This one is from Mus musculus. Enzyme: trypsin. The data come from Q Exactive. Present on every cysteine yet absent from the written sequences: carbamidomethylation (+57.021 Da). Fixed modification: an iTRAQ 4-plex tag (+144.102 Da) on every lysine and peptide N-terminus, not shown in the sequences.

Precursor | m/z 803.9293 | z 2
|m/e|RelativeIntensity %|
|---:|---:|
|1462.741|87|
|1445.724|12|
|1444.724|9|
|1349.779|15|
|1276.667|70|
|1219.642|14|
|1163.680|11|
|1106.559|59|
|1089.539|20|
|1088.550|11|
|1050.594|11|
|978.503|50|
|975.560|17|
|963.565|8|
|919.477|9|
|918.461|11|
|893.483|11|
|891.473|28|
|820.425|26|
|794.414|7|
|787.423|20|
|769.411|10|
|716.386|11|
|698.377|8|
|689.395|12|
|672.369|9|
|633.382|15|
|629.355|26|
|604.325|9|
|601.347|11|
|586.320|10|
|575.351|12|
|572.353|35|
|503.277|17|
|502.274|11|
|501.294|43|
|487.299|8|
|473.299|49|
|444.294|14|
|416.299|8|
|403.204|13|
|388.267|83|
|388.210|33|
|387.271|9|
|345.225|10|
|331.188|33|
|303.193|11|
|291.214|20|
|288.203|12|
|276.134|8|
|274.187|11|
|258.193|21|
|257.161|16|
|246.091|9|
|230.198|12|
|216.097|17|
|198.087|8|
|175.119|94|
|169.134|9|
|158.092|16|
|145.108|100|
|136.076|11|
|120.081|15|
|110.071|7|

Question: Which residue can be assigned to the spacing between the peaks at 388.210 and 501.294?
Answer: For a gap of 113.084, the match is leucine or isoleucine (L/I), with residue mass 113.084.

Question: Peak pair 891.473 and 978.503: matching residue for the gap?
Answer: That is a gap of 87.030, so it matches serine (S) (residue mass 87.032).

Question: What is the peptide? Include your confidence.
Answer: {"WGIQSAMNTSIVR": 0.99}

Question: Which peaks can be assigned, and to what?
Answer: 175.119 [y1+ +R], 274.187 [y2+ +V], 387.271 [y3+ +I], 575.351 [y5+ +TS], 689.395 [y6+ +N], 891.473 [y8+ +AM], 978.503 [y9+ +S], 1106.559 [y10+ +Q], 1219.642 [y11+ +I], 1276.667 [y12+ +G], 331.188 [b1+ +W], 388.210 [b2+ +G], 501.294 [b3+ +I], 629.355 [b4+ +Q], 716.386 [b5+ +S], 787.423 [b6+ +A], 918.461 [b7+ +M], 158.092 [y1-NH3+], 257.161 [y2-NH3+], 672.369 [y6-NH3+], 1088.550 [y10-H2O+], 1089.539 [y10-NH3+], 698.377 [b5-H2O+], 769.411 [b6-H2O+], 303.193 [a1+], 473.299 [a3+], 198.087 [internal QS-H2O], 216.097 [internal QS], 246.091 [internal MN], 145.108 [whole tag]

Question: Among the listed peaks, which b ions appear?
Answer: b1, b2, b3, b4, b5, b6 and b7.

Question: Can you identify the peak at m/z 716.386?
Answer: m/z 716.386: b5+, the first 5 residues (WGIQS), charge 1+.

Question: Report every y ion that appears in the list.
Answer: y1, y2, y3, y5, y6, y8, y9, y10, y11 and y12.

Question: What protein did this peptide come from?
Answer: DnaJ homolog subfamily C member 11 (Dnajc11, Q5U458), residues 274 to 286.